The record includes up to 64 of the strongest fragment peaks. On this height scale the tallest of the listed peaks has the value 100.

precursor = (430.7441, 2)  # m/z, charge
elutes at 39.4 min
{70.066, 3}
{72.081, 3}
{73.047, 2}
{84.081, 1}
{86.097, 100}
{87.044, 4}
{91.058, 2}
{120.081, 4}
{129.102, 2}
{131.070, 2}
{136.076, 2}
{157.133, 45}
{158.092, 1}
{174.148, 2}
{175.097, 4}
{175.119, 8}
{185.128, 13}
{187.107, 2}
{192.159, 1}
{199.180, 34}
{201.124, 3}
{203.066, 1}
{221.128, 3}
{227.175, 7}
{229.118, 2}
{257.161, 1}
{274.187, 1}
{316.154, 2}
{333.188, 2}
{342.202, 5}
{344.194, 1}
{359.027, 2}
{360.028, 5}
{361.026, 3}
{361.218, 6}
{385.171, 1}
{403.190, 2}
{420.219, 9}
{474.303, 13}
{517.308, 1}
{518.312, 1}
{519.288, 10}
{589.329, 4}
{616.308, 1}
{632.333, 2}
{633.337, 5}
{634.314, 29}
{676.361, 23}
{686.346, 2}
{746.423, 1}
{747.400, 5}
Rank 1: ALSN(deam)ISVR (0.98)
Formula: C36H65N11O13 | Residues whose order the peaks leave open: A1-L2
Fragment assignments: 175.119 (y1+), 274.187 (y2+), 361.218 (y3+), 474.303 (y4+), 589.329 (y5+), 676.361 (y6+), 185.128 (b2+), 158.092 (y1-NH3+), 257.161 (y2-NH3+), 344.194 (y3-NH3+), 157.133 (a2+), 187.107 (int(SV)), 201.124 (int(LS)), 203.066 (int(SN(deam))), 229.118 (int(N(deam)I)), 72.081 (imm(V)), 86.097 (imm(L/I))

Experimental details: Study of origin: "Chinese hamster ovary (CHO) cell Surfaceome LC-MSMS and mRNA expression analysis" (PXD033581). The sample was prepared from Cricetulus griseus. The sample: strain: CHO cells; material: cells; extract: cell surface capture N-glycopeptides (biotin hydrazide, streptavidin, PNGaseF release). The digestion used trypsin. Mass spectrometer used: Q Exactive HF-X.